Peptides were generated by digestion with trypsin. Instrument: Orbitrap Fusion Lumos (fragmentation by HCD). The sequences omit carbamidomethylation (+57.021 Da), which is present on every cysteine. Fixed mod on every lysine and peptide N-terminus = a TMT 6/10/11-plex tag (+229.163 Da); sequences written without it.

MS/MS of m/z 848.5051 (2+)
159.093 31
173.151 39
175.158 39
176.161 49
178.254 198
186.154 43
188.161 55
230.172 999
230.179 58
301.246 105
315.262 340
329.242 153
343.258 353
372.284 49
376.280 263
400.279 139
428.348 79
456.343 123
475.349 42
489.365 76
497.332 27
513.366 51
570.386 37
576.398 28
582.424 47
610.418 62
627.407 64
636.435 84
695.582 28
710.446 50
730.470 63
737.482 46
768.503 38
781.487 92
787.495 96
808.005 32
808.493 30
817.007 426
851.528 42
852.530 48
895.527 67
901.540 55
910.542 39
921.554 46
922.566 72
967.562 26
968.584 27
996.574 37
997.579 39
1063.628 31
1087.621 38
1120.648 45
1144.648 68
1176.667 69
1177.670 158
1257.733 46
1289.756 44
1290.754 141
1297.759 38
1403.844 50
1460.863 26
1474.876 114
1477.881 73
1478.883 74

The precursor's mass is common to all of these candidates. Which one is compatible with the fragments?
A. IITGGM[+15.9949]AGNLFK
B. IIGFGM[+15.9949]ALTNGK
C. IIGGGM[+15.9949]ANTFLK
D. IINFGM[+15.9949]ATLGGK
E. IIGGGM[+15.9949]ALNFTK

Answer: C
Match counts for b and y ions: 4 for A, 4 for B, 11 for C, 4 for D and 8 for E.

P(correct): 99%
Assigned peaks: whole tag (230.172); b1 (343.258); a1 (315.262); y1 (376.280); b2 (456.343); b7-CH4SO (781.487); y3 (636.435); a2 (428.348); y2 (489.365); y6 (922.566); y10-CH4SO (1176.667); b8-CH4SO (895.527); b5 (627.407); b3 (513.366); b6-CH4SO (710.446); y4 (737.482); y11-CH4SO (1289.756); y5 (851.528); b9-CH4SO M+1 (997.579); b9-CH4SO (996.574); b4 (570.386)